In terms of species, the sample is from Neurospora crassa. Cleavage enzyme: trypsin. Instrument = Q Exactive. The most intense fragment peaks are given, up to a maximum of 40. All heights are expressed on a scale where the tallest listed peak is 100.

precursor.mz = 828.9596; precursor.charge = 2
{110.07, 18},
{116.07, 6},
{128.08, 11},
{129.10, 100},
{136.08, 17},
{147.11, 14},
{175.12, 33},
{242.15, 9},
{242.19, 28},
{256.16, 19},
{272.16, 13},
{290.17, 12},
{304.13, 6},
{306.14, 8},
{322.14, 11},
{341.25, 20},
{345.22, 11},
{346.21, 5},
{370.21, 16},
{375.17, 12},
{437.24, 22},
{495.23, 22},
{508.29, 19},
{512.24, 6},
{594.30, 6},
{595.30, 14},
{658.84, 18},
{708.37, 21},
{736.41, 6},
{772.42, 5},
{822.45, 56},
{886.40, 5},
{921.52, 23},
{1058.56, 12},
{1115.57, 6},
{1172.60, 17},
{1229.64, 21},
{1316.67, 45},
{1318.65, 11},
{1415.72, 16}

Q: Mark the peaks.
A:
* 110.07 = imm H
* 136.08 = imm Y
* 175.12 = y1
* 242.19 = b2
* 341.25 = b3
* 345.22 = y3
* 508.29 = y4
* 658.84 = y13++
* 708.37 = y14++
* 736.41 = b8
* 772.42 = y15++
* 822.45 = y7
* 921.52 = y8
* 1058.56 = y9
* 1172.60 = y11
* 1229.64 = y12
* 1316.67 = y13
* 1415.72 = y14

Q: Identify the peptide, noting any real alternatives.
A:
* LKVSGGGHVSQVYAVR (99%)

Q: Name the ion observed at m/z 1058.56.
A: For m/z 1058.56, the assignment is y9: the last 9 residues (HVSQVYAVR), charge 1+.